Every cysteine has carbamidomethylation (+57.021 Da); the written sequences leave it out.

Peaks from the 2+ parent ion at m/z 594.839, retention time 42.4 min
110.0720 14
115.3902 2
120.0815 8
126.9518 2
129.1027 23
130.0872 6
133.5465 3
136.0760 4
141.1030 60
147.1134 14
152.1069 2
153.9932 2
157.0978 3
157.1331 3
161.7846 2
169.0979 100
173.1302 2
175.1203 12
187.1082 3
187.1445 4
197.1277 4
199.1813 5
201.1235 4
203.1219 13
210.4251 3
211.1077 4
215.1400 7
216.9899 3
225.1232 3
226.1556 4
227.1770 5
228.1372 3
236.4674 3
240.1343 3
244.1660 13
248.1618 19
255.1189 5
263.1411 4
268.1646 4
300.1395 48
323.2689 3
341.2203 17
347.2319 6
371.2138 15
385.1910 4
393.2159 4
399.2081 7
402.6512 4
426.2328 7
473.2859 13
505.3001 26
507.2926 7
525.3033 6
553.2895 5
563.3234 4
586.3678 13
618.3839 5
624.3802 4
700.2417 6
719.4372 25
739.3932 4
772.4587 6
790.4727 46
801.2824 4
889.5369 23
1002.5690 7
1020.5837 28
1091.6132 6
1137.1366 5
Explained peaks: y1 147.1134; y2 248.1618; y3 347.2319; y5 505.3001; y6 618.3839; y7 719.4372; y8 790.4727; y9 889.5369; y10 1020.5837; y11 1091.6132; b2 169.0979; b3 300.1395; b4 399.2081; y1-H2O 129.1027; y1-NH3 130.0872; y8-H2O 772.4587; y10-H2O 1002.5690; b6-H2O 553.2895; a2 141.1030; a4 371.2138; internal TV-CO 173.1302; internal TL-CO 187.1445; internal TL-H2O 197.1277; internal TV 201.1235; internal TL 215.1400
Candidates, best first:
- PAMVATLGTVTK - firm
Formula: C52H93N13O16S
Theoretical neutral mass: 1187.6584 Da
Explained intensity: 67%
Order taken from the database: G8-T9

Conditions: Taxon: Homo sapiens. These are HCD spectra.